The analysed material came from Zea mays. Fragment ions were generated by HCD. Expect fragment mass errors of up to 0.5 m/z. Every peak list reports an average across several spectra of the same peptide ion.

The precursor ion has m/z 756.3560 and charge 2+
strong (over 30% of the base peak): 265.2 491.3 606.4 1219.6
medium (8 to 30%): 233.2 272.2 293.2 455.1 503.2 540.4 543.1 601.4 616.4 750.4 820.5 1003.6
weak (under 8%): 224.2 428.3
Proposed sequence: EYSEQLGVDAC(cam)IK
Match probability: 0.90
Modified residues: carbamidomethylation on C11 | Molecular formula: C64H102N16O24S | Monoisotopic mass: 1510.6974 Da | Explained intensity: 76% | Cleavages seen: 5 of 12
Peak annotations:
491.3 → y4
606.4 → y5
1003.6 → y9
1219.6 → y11
293.2 → b2
750.4 → b6
601.4 → y11-H2O(2+)
265.2 → a2